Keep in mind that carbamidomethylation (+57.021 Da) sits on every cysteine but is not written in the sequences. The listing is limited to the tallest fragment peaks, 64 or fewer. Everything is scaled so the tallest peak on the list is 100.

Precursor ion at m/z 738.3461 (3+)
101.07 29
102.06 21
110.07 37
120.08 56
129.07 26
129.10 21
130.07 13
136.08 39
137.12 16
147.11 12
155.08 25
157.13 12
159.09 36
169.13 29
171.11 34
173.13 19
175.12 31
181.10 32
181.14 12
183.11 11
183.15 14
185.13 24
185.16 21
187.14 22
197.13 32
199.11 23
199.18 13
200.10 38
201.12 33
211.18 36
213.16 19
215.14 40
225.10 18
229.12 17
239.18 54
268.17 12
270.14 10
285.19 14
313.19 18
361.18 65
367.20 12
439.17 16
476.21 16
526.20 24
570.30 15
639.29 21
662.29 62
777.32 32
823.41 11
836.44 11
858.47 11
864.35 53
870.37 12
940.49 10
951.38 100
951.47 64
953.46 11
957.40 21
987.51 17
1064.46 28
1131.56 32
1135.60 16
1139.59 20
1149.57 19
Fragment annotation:
- y8+, 951.38
- y3+, 361.18
- b9+, 951.47
- y5+, 662.29
- y7+, 864.35
- TL internal, 215.14
- b3+, 200.10
- imm. H, 110.07
- imm. W, 159.09
- PT-CO internal, 171.11
- LS internal, 201.12
- y3++, 181.10
- b11-H2O+, 1131.56
- y6+, 777.32
- TL-H2O internal, 197.13
- y1+, 175.12
- a2+, 101.07
- y9+, 1064.46
- b2+, 129.07
- SHWD internal, 526.20
- AL internal, 185.13
- PT internal, 199.11
- TL-CO internal, 187.14
- imm. E, 102.06
- LS-CO internal, 173.13
- b11+, 1149.57
- b4+, 313.19
- SH internal, 225.10
- HWD internal, 439.17
- y4+, 476.21
- a4+, 285.19
- AL-CO internal, 157.13
- b8+, 836.44
- LS-H2O internal, 183.11
Matches:
1. GAALLSHWDPTLSSDWDGER: 0.99
Mods: none; Molecular formula: C97H141N27O33; Precursor error: -0.9 ppm; Explained intensity: 64%; From protein: Ubiquitin-conjugating enzyme E2 Z (UBE2Z, Q9H832); Organism: Homo sapiens; Order not fixed by the main ion series: G1-A2, L5-W8, P10-T11, G18-E19

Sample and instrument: organism=Homo sapiens. Sample details: strain: SH-SY5Y; material: cells; genotype: tetracycline-inducible TrkA expression, induced; treatment: NGF, unstimulated control (SILAC mix); method: Q Exactive, triple SILAC labelling; extract: whole proteome, fractionated; silac time points: 0, 24, 48 h; fraction: F8. Fragmentation | HCD.